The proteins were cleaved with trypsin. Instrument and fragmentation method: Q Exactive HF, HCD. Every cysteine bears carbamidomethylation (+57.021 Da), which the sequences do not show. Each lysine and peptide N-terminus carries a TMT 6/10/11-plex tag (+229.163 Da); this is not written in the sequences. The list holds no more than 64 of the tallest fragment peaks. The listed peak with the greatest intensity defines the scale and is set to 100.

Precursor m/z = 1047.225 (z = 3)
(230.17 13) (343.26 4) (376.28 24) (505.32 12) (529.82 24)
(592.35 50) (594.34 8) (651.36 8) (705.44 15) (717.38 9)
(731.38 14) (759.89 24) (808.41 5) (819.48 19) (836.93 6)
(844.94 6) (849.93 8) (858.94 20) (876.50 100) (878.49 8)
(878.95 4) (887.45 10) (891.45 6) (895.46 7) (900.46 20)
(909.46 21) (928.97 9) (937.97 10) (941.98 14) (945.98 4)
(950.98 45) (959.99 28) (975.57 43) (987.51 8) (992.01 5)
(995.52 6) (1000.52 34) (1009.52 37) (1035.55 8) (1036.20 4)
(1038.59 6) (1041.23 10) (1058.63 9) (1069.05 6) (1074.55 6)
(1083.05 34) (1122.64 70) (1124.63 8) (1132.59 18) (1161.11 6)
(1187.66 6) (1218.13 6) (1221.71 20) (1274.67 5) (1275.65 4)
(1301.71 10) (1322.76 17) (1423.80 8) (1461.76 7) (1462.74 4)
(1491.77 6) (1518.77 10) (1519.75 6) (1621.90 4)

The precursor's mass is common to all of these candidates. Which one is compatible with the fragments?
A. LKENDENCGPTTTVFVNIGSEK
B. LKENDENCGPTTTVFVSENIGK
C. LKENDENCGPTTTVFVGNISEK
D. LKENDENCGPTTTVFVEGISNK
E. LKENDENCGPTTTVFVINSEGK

Option C, LKENDENCGPTTTVFVGNISEK.

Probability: 0.99
Peak identities:
ion	m/z
whole tag	230.17
b1	343.26
y1	376.28
y2	505.32
b5^2	529.82
y3	592.35
b6^2	594.34
b7^2	651.36
y4	705.44
b8^2	731.38
b9^2	759.89
b10^2	808.41
y5	819.48
b11-H2O^2	849.93
b11^2	858.94
y6	876.50
b12-H2O^2	900.46
b12^2	909.46
b13-H2O^2	950.98
b13^2	959.99
y7	975.57
b14-H2O^2	1000.52
b14^2	1009.52
precursor-H2O^3	1041.23
b5	1058.63
b15-NH3^2	1074.55
b15^2	1083.05
y8	1122.64
b16^2	1132.59
b17^2	1161.11
b6	1187.66
b18^2	1218.13
y9	1221.71
b19^2	1274.67
b7	1301.71
y10	1322.76
y11	1423.80
b8	1461.76
b9	1518.77
y13	1621.90